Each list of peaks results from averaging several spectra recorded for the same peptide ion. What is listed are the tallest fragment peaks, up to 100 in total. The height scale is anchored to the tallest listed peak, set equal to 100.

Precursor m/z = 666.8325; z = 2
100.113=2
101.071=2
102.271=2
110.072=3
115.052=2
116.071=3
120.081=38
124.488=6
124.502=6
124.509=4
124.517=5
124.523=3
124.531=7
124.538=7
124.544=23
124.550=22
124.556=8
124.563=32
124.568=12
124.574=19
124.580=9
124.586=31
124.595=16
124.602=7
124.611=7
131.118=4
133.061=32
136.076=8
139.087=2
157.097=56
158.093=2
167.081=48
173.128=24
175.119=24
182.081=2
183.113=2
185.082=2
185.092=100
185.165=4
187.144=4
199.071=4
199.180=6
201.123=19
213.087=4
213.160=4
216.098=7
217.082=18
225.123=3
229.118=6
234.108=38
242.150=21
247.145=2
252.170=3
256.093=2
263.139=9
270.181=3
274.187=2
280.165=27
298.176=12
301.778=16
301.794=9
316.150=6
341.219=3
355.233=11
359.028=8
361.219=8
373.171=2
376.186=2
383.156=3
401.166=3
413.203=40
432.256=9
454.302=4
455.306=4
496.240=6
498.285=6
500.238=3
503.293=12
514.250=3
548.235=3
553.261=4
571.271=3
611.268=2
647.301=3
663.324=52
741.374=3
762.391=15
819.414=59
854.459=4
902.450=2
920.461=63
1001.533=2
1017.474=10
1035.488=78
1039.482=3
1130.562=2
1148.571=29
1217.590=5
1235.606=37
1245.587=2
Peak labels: y1 +R 175.119, y2 +V 274.187, y3 +S 361.219, y4 +A 432.256, y5 +A 503.293, y6 +C[+57.0215] 663.324, y7 +V 762.391, y8 +G 819.414, y9 +T 920.461, y10 +D 1035.488, y11 +I 1148.571, y12 +S 1235.606, b2 +PS 185.092, b3 +I 298.176, b4 +D 413.203, b5 +T 514.250, b6 +G 571.271, y1-NH3 158.093, y9-H2O 902.450, y10-H2O 1017.474, y11-H2O 1130.562, y12-H2O 1217.590, b2-H2O 167.081, b3-H2O 280.165, b5-H2O 496.240, b6-H2O 553.261, a2 157.097, a3 270.181, int SI-CO 173.128, int SI-H2O 183.113, int DT-H2O 199.071, int SI 201.123, int DT 217.082, int ID 229.118, int SID 316.150, int DTGV 373.171
Assignment: PSIDTGVC[+57.0215]AASVR
How sure: 99%
Modifications: carbamidomethylation on C8
Intensity explained: 60%
From protein: Thiol peroxidase (tpx, P0A862)
Protein positions: 54-66

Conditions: Material from Escherichia coli was analysed. Spectra were acquired by HCD fragmentation.